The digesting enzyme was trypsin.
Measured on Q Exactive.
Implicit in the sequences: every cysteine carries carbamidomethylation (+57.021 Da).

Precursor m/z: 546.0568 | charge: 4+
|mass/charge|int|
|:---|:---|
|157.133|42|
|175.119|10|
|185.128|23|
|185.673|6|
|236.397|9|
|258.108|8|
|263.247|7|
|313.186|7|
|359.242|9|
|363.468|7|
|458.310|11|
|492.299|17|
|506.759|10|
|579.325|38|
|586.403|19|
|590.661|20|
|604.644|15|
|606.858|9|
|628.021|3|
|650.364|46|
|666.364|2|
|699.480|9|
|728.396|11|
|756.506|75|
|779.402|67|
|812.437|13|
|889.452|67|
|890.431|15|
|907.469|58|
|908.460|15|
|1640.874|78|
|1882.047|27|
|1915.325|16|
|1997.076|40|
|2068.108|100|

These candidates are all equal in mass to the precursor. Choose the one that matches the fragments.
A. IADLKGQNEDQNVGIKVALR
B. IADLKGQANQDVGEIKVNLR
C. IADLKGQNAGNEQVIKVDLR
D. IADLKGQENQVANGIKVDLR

A.

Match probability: 99%
Fragment annotation: 2068.108 (y19) | 1640.874 (y15) | 756.506 (y7) | 157.133 (a2) | 1997.076 (y18) | 1882.047 (y17) | 185.128 (b2) | 586.403 (y5) | 728.396 (y13²⁺) | 458.310 (y4) | 175.119 (y1) | 699.480 (y6) | 359.242 (y3) | 606.858 (y11²⁺) | 628.021 (y17³⁺) | 666.364 (y18³⁺)
Probable second peptide in the scan: ALQEASGFIR (2+), giving 313.186 (b3) | 579.325 (y5) | 650.364 (y6) | 779.402 (y7) | 907.469 (y8)